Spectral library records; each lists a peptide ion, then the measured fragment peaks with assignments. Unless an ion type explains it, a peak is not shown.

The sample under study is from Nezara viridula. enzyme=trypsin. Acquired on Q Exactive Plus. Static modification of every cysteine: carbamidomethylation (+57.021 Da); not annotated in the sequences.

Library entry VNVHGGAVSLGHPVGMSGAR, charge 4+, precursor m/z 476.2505
* 167.0929 , 116 "int HG-CO"
* 169.1337 , 73 "int PV-CO"
* 173.1285 , 108 "int SL-CO"
* 175.1193 , 54 "y1"
* 186.1241 , 51 "a2"
* 195.0880 , 159 "int HG"
* 197.1285 , 32 "int PV"
* 201.1236 , 41 "int SL"
* 214.1187 , 55 "b2"
* 237.1350 , 43 "int VH"
* 303.1777 , 51 "y3"
* 308.1712 , 43 "int LGH"
* 323.1455 , 33 "int HGGA"
* 351.1766 , 37 "int NVH"
* 387.7000 , 134 "y8++"
* 390.2083 , 112 "y4"
* 395.2041 , 126 "int SLGH"
* 447.2245 , 36 "y9-H2O++"
* 450.2476 , 38 "b4"
* 456.2291 , 67 "y9++"
* 484.7410 , 61 "y10++"
* 530.6045 , 169 "y17+++"
* 541.2825 , 71 "y11++"
* 564.2925 , 64 "b6"
* 578.2719 , 234 "y6"
* 584.7987 , 250 "y12++"
* 601.6422 , 73 "y19+++"
* 607.3333 , 89 "a7"
* 618.2970 , 77 "b7-NH3"
* 634.3312 , 34 "y13++"
* 635.3265 , 336 "b7"
* 677.3397 , 100 "y7"
* 691.3737 , 35 "b15++"
* 726.8715 , 111 "y16++"
* 734.3980 , 51 "b8"
* 774.3929 , 1000 "y8"
* 795.4046 , 51 "y17++"
* 803.4175 , 38 "b9-H2O"
* 911.4488 , 36 "y9"
* 968.4758 , 62 "y10"
Probability: 99%

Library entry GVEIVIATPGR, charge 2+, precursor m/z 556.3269
* 84.0448 , 93 "Imm-E-H2O"
* 86.0969 , 1000 "Imm-L/I"
* 102.0552 , 370 "Imm-E"
* 129.1020 , 485 "a2"
* 157.0970 , 728 "b2"
* 175.1190 , 181 "y1"
* 185.1651 , 54 "int IV-CO"
* 213.1596 , 71 "int IV"
* 215.1395 , 94 "int EI-CO"
* 225.1228 , 57 "int EI-H2O"
* 243.1328 , 58 "int EI"
* 286.1385 , 678 "b3"
* 299.1711 , 183 "y6-NH3++"
* 312.1659 , 87 "y3-NH3"
* 329.1930 , 215 "y3"
* 399.2228 , 294 "b4"
* 430.2402 , 336 "y4"
* 483.2671 , 61 "y5-H2O"
* 498.2912 , 63 "b5"
* 501.2785 , 556 "y5"
* 547.8186 , 520 "precursor-NH3++"
* 614.3597 , 922 "y6"
* 713.4283 , 778 "y7"
* 826.5120 , 188 "y8"
Probability: 99%

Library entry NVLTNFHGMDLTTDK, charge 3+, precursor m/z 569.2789
* 120.0807 , 86 "Imm-F"
* 129.1020 , 74 "y1-H2O"
* 130.0860 , 46 "y1-NH3"
* 147.1126 , 97 "y1"
* 186.1233 , 1000 "a2"
* 187.1438 , 55 "int LT-CO"
* 197.1280 , 28 "int LT-H2O"
* 214.1182 , 238 "b2"
* 215.1391 , 69 "int LT"
* 216.0980 , 43 "int TN"
* 262.1393 , 92 "y2"
* 311.1710 , 44 "int LTN-H2O"
* 327.2016 , 42 "b3"
* 329.1800 , 37 "int LTN"
* 363.1875 , 78 "y3"
* 464.2349 , 59 "y4"
* 476.2501 , 23 "int LTNF"
* 500.2245 , 30 "int TNFH"
* 509.2361 , 126 "y9++"
* 577.3184 , 91 "y5"
* 582.7742 , 72 "y10++"
* 639.7915 , 109 "y11++"
* 681.3104 , 32 "y12-H2O++"
* 681.8036 , 39 "y12-NH3++"
* 690.3153 , 267 "y12++"
* 692.3422 , 36 "y6"
* 737.8522 , 85 "y13-H2O++"
* 746.8566 , 456 "y13++"
* 823.3830 , 37 "y7"
* 880.4062 , 264 "y8"
* 1017.4648 , 194 "y9"
* 1278.5760 , 21 "y11"
Probability: 99%

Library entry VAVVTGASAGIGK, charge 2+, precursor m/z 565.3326
* 84.0811 , 51 "Imm-K-NH3"
* 86.0968 , 170 "Imm-L/I"
* 101.0714 , 29 "int GA-CO"
* 129.0654 , 52 "int GA"
* 129.1021 , 107 "y1-H2O"
* 130.0859 , 28 "y1-NH3"
* 143.1178 , 249 "a2"
* 147.1129 , 102 "y1"
* 171.1126 , 801 "b2"
* 171.1491 , 246 "int VV-CO"
* 199.1435 , 137 "int VV"
* 201.1226 , 69 "int VT"
* 204.1342 , 106 "y2"
* 270.1807 , 678 "b3"
* 300.1907 , 30 "y3-NH3"
* 317.2184 , 26 "y3"
* 329.1809 , 27 "int VTGA"
* 341.2528 , 85 "a4"
* 369.2492 , 67 "b4"
* 371.2281 , 84 "int AVVT"
* 374.2391 , 137 "y4"
* 381.2110 , 23 "y9++"
* 421.7372 , 29 "y10-H2O++"
* 445.2752 , 82 "y5"
* 470.2944 , 29 "b5"
* 471.2761 , 72 "y11-H2O++"
* 532.3098 , 102 "y6"
* 603.3473 , 87 "y7"
* 660.3661 , 440 "y8"
* 761.4136 , 1000 "y9"
* 860.4811 , 502 "y10"
* 959.5448 , 176 "y11"
* 1030.5796 , 53 "y12"
Probability: 99%